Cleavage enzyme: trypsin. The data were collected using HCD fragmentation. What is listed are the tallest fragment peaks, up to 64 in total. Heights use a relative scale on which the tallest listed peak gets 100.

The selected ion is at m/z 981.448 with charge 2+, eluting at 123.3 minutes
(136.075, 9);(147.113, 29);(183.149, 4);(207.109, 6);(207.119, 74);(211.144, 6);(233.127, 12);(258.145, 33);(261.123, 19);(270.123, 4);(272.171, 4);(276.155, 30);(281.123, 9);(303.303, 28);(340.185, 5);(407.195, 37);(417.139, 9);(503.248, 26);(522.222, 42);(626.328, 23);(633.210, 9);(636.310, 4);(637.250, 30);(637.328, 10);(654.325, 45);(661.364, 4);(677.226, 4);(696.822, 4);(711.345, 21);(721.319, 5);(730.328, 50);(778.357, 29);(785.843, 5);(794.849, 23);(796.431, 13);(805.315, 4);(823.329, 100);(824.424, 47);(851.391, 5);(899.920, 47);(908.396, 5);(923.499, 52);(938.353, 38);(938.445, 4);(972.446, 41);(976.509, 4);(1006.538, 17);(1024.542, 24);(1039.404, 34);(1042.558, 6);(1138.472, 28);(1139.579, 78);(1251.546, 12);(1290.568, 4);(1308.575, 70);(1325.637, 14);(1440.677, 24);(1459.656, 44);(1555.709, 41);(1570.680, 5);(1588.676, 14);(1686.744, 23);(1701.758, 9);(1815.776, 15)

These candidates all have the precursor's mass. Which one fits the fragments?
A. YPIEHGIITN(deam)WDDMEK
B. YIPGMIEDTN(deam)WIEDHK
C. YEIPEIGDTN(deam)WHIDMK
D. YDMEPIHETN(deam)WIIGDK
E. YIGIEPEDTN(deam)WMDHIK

A; YPIEHGIITN(deam)WDDMEK. For the b and y ions, the match counts are 27 for A, 6 for B, 7 for C, 4 for D and 4 for E.

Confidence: 0.99
Matched peaks:
y1: 147.11
y2: 276.16
y3: 407.20
y4: 522.22
y5: 637.25
y6: 823.33
y7: 938.35
y8: 1039.40
y12: 1459.66
y12^2: 730.33
y13: 1588.68
y13^2: 794.85
y14: 1701.76
y14^2: 851.39
y15^2: 899.92
b2: 261.12
b4: 503.25
b8: 923.50
b9: 1024.54
b10: 1139.58
b11: 1325.64
b12: 1440.68
b13: 1555.71
b13^2: 778.36
b14: 1686.74
b15: 1815.78
b15^2: 908.40
y2-H2O: 258.15
y6-H2O: 805.32
y12-H2O^2: 721.32
y13-H2O: 1570.68
y13-H2O^2: 785.84
b9-H2O: 1006.54
b11-H2O^2: 654.33
a2: 233.13
prec-H2O^2: 972.45
PI-CO internal: 183.15
PI internal: 211.14
PIE internal: 340.19
N(deam)WD internal: 417.14
Imm-Y: 136.08